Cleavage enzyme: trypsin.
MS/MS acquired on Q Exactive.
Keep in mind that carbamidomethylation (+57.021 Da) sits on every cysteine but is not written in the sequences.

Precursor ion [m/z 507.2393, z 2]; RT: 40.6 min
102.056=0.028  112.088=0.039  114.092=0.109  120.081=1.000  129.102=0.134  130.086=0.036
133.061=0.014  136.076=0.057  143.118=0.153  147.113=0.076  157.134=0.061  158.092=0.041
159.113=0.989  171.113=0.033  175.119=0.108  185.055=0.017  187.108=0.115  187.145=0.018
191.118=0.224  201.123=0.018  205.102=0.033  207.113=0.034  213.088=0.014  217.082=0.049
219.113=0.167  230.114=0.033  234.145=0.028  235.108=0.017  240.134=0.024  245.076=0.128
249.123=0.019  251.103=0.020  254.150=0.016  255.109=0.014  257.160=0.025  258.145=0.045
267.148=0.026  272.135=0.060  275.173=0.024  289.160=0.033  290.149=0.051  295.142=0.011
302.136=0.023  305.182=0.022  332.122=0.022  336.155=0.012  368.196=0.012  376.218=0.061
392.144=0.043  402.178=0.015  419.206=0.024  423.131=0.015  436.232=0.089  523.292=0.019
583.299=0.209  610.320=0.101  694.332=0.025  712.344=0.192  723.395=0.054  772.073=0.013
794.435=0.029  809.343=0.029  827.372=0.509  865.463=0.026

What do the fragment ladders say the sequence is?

Precursor m/z 507.2393, charge 2+, neutral mass 1012.464 Da.

The y series is read from the C-terminus and starts from water plus a proton (19.018):
y1 175.119: +156.101 = R
y2 289.160: +114.041 = N
y3 436.232: +147.072 = F
y4 583.299: +147.067 = F
y5 712.344: +129.045 = E
y6 827.372: +115.028 = D
Intact peptide (MH+) less the final y ion: 186.10 = tentatively S + V, order unknown

Reading the b ions from the N-terminus, with a proton (1.007) as the start:
b2 187.108: +186.101 = tentatively S + V, order unknown
b3 302.136: +115.028 = D

Sequence with mass gaps: <186.101>DEFFNR.

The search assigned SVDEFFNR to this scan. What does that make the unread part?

186.101: SV, 186.100 by calculation
Whole peptide: calculated 1012.461 Da, measured 1012.464.

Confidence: 99%
Interpreted peaks: 120.081: imm. F; 159.113: a2; 827.372: y6; 583.299: y4; 712.344: y5; 245.076: int(DE); 187.108: b2; 175.119: y1; 436.232: y3; 272.135: y2-NH3; 217.082: int(DE-CO); 392.144: int(DEF); 158.092: y1-NH3; 112.088: imm. R-NH3; 289.160: y2; 102.056: imm. E; 694.332: y5-H2O; 419.206: y3-NH3; 302.136: b3
Likely interfering peptide: FAAISFTQK, 2+, precursor 506.78. Ions: 147.113: y1; 219.113: b2; 275.173: y2; 290.149: b3; 376.218: y3; 523.292: y4; 610.320: y5